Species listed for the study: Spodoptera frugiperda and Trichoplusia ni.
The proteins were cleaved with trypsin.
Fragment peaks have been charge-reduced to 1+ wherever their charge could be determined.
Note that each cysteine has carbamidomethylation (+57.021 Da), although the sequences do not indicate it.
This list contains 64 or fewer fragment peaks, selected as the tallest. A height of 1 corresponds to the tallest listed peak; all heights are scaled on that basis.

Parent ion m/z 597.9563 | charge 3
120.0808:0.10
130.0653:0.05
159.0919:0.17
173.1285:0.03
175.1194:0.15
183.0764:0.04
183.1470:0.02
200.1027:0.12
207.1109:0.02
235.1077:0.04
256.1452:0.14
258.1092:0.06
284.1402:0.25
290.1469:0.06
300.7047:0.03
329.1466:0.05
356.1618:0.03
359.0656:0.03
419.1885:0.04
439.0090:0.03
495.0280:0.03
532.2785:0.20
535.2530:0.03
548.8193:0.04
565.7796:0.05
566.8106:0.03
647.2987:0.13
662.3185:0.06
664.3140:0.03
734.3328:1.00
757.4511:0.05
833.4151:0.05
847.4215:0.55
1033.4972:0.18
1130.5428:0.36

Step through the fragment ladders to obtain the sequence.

For the precursor at m/z 597.9563 in charge state 3+, the neutral mass is 1790.847 Da.

From the C-terminus, the y series, with water plus one proton (19.018) as its origin:
y1 175.1194: +156.1016 = R
y2 290.1469: +115.0275 = D
y3 419.1885: +129.0416 = E
y4 532.2785: +113.0900 = L/I
y5 647.2987: +115.0202 = D
y6 734.3328: +87.0341 = S
y7 847.4215: +113.0887 = L/I
y8 1033.4972: +186.0757 = W
y9 1130.5428: +97.0456 = P
Last y -> MH+ (whole peptide): 661.31 = a gap that this step does not resolve

b ions: N-terminus first, starting mass one proton (1.007):
b2 200.1027: +199.0954 = a gap consistent with A + Q
b3 329.1466: +129.0439 = E
b? 662.3185: +333.1719 = a gap that this step does not resolve

Together the steps give {199.0954}E{333.1719}PWLSDLEDR, with each open stretch written as its mass. L is written for L/I.

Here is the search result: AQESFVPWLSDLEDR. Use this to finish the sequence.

Gap 199.0954 -> AQ (199.096)
Gap 333.1719 -> SFV (333.169)
Its calculated mass is 1790.848 Da, and the precursor gives 1790.847.

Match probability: 99%
Peak annotations:
y6	734.33
y7	847.42
y9	1130.54
int(PW)	284.14
y4	532.28
y8	1033.50
W immonium	159.09
y1	175.12
int(PW-CO)	256.15
y5	647.30
b2	200.10
F immonium	120.08
y2	290.15
b6	662.32
int(QE)	258.11
y9++	565.78
b3	329.15
b2-NH3	183.08
int(SF)	235.11
y3	419.19